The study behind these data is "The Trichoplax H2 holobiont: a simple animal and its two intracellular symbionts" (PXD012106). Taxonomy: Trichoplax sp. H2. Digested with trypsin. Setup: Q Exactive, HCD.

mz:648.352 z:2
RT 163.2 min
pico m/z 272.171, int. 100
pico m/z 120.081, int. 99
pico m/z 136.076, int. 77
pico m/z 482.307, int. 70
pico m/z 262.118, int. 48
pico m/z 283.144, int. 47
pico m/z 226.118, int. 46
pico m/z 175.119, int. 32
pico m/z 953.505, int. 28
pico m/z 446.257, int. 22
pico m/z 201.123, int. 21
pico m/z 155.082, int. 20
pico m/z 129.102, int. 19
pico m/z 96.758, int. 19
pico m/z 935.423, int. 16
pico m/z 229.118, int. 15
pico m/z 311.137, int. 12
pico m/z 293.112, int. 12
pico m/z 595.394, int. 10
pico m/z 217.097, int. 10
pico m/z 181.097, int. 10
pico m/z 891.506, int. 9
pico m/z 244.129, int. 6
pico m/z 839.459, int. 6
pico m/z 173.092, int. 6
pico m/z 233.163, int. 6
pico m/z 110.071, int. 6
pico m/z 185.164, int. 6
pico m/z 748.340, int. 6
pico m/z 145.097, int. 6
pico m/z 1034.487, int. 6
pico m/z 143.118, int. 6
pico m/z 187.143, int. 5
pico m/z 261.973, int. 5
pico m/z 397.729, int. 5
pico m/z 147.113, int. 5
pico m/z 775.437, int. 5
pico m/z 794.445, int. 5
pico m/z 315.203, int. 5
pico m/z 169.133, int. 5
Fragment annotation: a2 = 145.10; b2-H2O = 155.08; b2 = 173.09; y1 = 175.12; b3-H2O = 226.12; b3 = 244.13; y4 = 482.31; y5 = 595.39; y7 = 839.46; y8 = 953.51
Leading candidate: ATAVNDELPPLR (prob. 99%)
Modified residues: none | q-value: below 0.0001 | Protein match: Fatty acid desaturase domain-containing protein (TRIADDRAFT_51148, B3SCI4) | Residues: 18-29 | Residues the ladder does not order: A1-T2, D6-E7, P9-L11